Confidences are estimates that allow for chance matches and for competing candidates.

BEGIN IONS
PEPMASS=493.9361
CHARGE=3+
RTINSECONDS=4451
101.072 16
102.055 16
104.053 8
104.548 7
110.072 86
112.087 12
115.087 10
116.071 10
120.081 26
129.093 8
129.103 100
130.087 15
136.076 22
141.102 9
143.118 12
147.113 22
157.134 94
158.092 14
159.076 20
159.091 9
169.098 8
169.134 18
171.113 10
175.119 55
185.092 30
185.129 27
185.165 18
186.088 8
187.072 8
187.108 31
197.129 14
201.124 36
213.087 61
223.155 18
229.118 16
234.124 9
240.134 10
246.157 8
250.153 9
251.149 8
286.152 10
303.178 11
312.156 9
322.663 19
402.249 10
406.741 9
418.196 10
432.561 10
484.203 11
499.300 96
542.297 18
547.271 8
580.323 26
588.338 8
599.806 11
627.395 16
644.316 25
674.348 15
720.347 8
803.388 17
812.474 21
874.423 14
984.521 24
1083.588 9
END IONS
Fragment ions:
- 175.12: y1 +R
- 303.18: y2 +Q
- 402.25: y3 +V
- 499.30: y4 +P
- 250.15: y4++
- 627.40: y5 +K
- 812.47: y7 +GQ
- 406.74: y7++
- 984.52: y9 +GD
- 1083.59: y10 +V
- 542.30: y10++
- 432.56: y12+++ +PD
- 185.13: b2 +AL
- 158.09: y1-NH3
- 286.15: y2-NH3
- 157.13: a2
- 312.16: PDV internal
- 484.20: PDVGD internal
- 101.07: immonium Q
- 112.09: immonium R-NH3
Peptide: ALPDVGDGQKPVQR
ID confidence: 99%
Modifications: none; Monoisotopic mass: 1478.7841 Da; Precursor error: +1.6 ppm; Explained intensity: 36%; Bonds covered: 9 of 13; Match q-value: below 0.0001; From protein: DNA topoisomerase 4 subunit A (parC, A0ABR4RCH6); Residues: 43-56; Protein's organism: Bordetella bronchiseptica

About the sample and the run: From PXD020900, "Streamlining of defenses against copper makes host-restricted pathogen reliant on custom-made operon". Sample organism: Bordetella bronchiseptica. Sample conditions: material: cells; medium: Stainer-Scholte medium. Proteins were cut into peptides with trypsin. The peptides were measured on Q Exactive.